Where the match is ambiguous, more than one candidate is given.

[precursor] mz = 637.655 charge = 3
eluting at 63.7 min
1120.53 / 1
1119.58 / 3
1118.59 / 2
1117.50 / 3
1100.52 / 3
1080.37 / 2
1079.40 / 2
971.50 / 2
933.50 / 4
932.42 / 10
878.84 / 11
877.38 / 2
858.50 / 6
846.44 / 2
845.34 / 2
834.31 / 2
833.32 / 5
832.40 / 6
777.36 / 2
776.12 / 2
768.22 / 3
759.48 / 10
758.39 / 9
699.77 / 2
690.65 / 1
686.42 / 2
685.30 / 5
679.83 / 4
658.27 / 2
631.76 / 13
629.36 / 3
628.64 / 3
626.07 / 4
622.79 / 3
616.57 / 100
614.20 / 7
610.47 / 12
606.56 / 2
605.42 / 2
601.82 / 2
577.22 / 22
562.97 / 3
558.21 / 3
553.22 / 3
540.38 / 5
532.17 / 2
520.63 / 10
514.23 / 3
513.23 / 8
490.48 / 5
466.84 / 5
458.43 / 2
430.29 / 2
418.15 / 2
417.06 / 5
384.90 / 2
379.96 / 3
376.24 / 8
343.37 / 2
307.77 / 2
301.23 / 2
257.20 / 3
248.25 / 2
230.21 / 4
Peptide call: (tmt)-EEC(cam)GAGVFM(ox)ATHK(tmt) (confident)
Modified residues: a TMT 6/10/11-plex tag on the N-terminus, carbamidomethylation on C3, oxidation on M9 and a TMT 6/10/11-plex tag on K13
Intensity explained: 25%
Bonds covered: 5 of 12
Source protein: 40S ribosomal protein S27a (PAPYR_4558, A0ABQ8UM12)
Taxon: Paratrimastix pyriformis
Measured neutral mass: 1909.943 Da
Peptide ends: one end was not made by the enzyme
Order not shown by the fragments: E1-V7, A10-T11
Fragment ions: 376.24 -> y_1 +K(tmt), 513.23 -> y_2 +H, 257.20 -> y_2++, 685.30 -> y_4 +AT, 832.40 -> y_5 +M(ox), 932.42 -> b_7, 466.84 -> b_7++, 1079.40 -> b_8 +F, 699.77 -> b_11++ +M(ox)AT, 758.39 -> b_5-H2O, 759.48 -> b_12-H2O++, 631.76 -> parent-H2O+++, 514.23 -> y_2 13C, 686.42 -> y_4 13C, 933.50 -> b_7 13C, 1080.37 -> b_8 13C

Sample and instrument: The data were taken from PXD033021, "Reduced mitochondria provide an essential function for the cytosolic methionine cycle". The material is from Paratrimastix pyriformis. Differential centrifugation fractions (9 pellets plus cytosol); SP3 trypsin digestion; TMT10plex labelling; pooled and high-pH reversed-phase fractionated into 8 fractions; nanoLC on 50 cm EASY-Spray column, Orbitrap Fusion SPS-MS3. Conditions of this sample: material: cells; tmt channels: differential centrifugation subcellular fractions (LOPIT). Protein digestion was performed with trypsin. The peptide ions were fragmented by CID; the mass spectrometer was Orbitrap Fusion. Fragment masses are of low resolution, good to about 0.5 m/z.